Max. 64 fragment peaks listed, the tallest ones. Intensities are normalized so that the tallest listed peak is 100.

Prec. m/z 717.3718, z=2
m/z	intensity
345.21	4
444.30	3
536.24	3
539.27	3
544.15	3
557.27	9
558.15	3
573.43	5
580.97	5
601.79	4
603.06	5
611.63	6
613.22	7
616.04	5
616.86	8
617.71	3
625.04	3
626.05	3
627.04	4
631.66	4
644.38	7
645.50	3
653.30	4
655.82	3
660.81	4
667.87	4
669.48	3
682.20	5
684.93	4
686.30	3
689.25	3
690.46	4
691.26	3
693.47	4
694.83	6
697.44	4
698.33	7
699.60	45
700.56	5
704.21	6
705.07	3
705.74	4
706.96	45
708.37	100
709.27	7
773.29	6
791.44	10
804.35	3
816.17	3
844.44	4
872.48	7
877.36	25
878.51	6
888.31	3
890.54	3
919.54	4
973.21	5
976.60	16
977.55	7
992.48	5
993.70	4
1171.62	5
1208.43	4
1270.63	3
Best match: QSGGQGQFAEVVVK
ID confidence: 99%
Not ruled out: none
Modified residues: none
Precursor error: -1.4 ppm
Matched intensity: 34%
Cleavages seen: 7 of 13
From protein: Elongation factor G, chloroplastic (KP509_04G106300, A0A8T2UVZ8)
Taxon: Ceratopteris richardii
Neutral mass: 1432.729 Da
Identified fragments: 345.21 [y3], 444.30 [y4], 573.43 [y5], 644.38 [y6], 791.44 [y7], 919.54 [y8], 976.60 [y9], 844.44 [b9-NH3], 1171.62 [b12-NH3], 1270.63 [b13-NH3], 708.37 [parent-H2O 2+], 645.50 [y6 iso1], 977.55 [y9 iso1]

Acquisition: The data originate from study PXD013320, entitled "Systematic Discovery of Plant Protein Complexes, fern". The specimen is from Ceratopteris richardii. Recorded for this sample: run type: fraction series; material: frond extract; extract: native extract, size exclusion chromatography. The sample was digested using trypsin. The spectra were recorded on Orbitrap Fusion. Fragment m/z values are accurate only to about 0.5.